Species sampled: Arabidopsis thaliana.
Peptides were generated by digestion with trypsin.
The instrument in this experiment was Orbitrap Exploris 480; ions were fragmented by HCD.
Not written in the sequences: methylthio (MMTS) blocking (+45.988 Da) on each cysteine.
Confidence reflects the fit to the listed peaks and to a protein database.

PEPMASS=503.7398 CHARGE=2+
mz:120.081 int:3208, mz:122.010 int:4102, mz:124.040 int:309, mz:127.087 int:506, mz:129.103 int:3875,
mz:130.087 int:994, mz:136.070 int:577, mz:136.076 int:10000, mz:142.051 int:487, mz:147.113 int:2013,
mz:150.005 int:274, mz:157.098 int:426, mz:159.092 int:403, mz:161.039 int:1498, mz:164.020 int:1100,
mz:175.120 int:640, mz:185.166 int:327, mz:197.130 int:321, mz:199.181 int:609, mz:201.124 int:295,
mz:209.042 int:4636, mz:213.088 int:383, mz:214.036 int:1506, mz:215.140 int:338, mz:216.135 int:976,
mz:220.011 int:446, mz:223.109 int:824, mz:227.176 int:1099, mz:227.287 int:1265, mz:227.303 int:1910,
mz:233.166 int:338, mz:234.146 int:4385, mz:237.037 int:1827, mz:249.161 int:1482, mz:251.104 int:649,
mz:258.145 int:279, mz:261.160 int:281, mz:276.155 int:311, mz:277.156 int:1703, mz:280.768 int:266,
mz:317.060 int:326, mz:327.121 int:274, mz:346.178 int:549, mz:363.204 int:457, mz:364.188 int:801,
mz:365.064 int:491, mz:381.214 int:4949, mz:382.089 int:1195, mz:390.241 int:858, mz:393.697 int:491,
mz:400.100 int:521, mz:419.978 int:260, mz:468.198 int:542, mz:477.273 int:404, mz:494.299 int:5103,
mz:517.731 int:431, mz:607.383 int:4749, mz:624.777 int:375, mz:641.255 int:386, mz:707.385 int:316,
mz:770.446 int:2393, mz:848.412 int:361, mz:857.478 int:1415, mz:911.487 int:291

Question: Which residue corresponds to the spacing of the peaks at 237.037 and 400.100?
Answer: gap=163.063; residue=tyrosine (Y); residue mass=163.063

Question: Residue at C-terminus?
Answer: Residue: lysine (K).

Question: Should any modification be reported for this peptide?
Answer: No modification to report.

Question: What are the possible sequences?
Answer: CSYLLFSK
Probability: 0.99
Lower-ranked matches: n/a

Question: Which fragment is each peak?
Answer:
- 147.113: y1 +K
- 234.146: y2 +S
- 381.214: y3 +F
- 494.299: y4 +L
- 607.383: y5 +L
- 770.446: y6 +Y
- 857.478: y7 +S
- 237.037: b2 +CS
- 400.100: b3 +Y
- 129.103: y1-H2O
- 130.087: y1-NH3
- 216.135: y2-H2O
- 363.204: y3-H2O
- 364.188: y3-NH3
- 477.273: y4-NH3
- 382.089: b3-H2O
- 122.010: a1
- 209.042: a2
- 199.181: internal LL-CO
- 223.109: internal SY-CO
- 227.176: internal LL
- 233.166: internal LF-CO
- 249.161: internal YL-CO
- 251.104: internal SY
- 261.160: internal LF
- 277.156: internal YL
- 390.241: internal YLL
- 120.081: immonium F
- 136.076: immonium Y

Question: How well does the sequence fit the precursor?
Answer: theoretical_mz=503.7405; error=-1.3 ppm.